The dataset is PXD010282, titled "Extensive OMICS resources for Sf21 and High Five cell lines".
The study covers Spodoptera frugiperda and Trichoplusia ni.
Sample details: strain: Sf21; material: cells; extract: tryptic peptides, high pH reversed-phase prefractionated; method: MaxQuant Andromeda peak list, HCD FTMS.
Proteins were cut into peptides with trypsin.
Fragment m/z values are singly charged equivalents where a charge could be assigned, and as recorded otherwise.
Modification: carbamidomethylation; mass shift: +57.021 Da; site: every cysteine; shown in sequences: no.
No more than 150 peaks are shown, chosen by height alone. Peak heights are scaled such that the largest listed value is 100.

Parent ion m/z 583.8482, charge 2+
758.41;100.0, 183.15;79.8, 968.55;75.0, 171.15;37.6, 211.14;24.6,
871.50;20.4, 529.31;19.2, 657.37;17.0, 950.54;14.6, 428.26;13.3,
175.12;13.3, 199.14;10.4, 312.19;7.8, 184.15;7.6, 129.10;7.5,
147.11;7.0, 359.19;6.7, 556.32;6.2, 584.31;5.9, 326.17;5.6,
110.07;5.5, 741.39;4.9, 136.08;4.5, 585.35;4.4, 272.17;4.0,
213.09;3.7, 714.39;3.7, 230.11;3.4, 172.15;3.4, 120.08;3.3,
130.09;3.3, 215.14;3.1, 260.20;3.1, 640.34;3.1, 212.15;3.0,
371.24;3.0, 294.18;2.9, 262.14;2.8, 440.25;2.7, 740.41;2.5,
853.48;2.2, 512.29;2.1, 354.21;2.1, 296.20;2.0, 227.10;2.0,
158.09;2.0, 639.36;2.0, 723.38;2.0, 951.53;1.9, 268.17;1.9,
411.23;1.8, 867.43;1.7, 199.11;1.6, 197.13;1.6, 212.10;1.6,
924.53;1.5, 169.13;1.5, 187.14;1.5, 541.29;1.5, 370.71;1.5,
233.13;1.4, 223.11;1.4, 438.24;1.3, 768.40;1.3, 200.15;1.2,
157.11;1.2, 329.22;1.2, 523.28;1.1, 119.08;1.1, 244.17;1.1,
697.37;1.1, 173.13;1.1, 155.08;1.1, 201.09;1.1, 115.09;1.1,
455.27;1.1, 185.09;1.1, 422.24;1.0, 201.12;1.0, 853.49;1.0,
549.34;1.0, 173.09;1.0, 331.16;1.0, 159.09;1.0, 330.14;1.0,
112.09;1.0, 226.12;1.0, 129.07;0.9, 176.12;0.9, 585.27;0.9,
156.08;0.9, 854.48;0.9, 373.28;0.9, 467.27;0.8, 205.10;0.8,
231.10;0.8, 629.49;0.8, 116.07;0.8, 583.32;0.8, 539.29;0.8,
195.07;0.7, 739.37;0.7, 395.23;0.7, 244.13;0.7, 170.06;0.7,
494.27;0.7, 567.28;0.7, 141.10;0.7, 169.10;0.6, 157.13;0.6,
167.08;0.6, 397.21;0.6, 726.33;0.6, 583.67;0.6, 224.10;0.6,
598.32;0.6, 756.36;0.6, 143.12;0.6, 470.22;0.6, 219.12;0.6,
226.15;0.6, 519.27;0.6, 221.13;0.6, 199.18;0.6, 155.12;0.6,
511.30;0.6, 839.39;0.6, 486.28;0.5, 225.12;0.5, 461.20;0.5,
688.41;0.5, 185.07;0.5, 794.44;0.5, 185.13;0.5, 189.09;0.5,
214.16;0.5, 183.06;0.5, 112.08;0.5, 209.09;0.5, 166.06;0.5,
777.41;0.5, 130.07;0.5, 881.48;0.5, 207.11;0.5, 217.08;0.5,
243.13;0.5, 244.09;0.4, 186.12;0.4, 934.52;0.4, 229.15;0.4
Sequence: VVPITQTGPVR [high, 99%]
Modifications: none | Explained intensity: 77% | Cleavages seen: 8 of 10 | Order taken from the database: P9-V10
Matched peaks:
ion	m/z
Imm-R-17	112.09
int(GP)	155.08
y1-18	157.11
y1-17	158.09
int(VP-28)	169.13
a2	171.15
a2 isotope	172.15
y1	175.12
y1 isotope	176.12
int(PI-28)	183.15
int(PI-28) isotope	184.15
int(IT-28)	187.14
int(VP)	197.13
b2	199.14
b2 isotope	200.15
int(PI)	211.14
int(TQ-18)	212.10
int(PI) isotope	212.15
int(IT)	215.14
int(TQ)	230.11
int(PIT-18)	294.18
b3	296.20
int(PIT)	312.19
int(TQT)	331.16
y3-17	354.21
y7-18(2+)	370.71
y3	371.24
y4-17	411.23
y4	428.26
int(PITQ)	440.25
y5-18	511.30
y5-17	512.29
y5	529.31
int(PITQTG)	598.32
y6-18	639.36
y6-17	640.34
y6	657.37
y7-18	740.41
y7-17	741.39
y7	758.41
y8-18	853.49
y8	871.50
y9-18	950.54
y9-17	951.53
y9	968.55